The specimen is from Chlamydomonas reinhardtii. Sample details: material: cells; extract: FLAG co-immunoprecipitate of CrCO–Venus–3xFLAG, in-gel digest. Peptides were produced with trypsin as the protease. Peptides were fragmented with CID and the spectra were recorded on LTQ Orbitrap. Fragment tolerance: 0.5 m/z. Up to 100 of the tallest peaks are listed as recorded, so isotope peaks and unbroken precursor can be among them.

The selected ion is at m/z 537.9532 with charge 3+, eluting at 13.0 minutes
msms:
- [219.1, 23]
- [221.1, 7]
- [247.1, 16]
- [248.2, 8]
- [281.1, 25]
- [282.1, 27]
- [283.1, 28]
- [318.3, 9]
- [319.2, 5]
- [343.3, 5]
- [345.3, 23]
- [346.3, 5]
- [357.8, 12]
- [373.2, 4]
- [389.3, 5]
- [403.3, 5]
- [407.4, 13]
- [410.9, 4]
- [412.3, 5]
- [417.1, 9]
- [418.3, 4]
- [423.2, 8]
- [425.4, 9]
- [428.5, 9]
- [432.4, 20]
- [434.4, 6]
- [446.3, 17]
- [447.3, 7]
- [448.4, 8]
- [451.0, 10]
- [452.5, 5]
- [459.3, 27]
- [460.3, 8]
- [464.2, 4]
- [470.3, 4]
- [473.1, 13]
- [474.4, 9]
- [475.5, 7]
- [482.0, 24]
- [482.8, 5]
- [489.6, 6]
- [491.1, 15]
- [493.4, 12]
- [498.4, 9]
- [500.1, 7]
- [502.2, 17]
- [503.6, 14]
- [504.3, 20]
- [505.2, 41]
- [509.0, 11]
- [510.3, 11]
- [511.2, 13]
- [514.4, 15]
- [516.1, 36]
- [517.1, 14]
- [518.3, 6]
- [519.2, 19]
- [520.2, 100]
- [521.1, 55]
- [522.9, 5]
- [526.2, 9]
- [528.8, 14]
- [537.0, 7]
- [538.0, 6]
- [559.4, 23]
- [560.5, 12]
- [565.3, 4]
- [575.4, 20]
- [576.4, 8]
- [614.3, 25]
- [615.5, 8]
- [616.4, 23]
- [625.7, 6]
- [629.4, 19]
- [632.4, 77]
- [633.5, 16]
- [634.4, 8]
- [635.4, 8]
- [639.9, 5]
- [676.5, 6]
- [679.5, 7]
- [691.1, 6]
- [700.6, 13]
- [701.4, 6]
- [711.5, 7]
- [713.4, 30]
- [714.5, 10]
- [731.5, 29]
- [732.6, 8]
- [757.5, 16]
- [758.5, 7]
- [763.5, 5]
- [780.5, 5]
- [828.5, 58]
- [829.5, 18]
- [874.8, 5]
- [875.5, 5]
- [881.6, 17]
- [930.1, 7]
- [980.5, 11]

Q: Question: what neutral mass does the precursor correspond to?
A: In daltons, 1610.838, from (m/z − 1.00728) × 3.

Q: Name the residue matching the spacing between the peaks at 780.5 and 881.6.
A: The gap comes to 101.1. The residue that fits is threonine (T), residue mass 101.0.

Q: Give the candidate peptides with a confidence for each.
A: VNHTLNTTVGTELGR
Confidence: very strong, 99%

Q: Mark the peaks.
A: 345.3 (y3+); 417.1 (y8++); 434.4 (b4-H2O+); 474.4 (y4+); 491.1 (b9++); 505.2 (y14+++); 519.2 (b10++); 565.3 (b5+); 575.4 (y5+); 576.4 (y5+ isotope); 614.3 (y6-H2O+); 615.5 (y6-H2O+ isotope); 632.4 (y6+); 633.5 (y6+ isotope); 679.5 (b6+); 731.5 (y7+); 732.6 (y7+ isotope); 780.5 (b7+); 881.6 (b8+); 980.5 (b9+)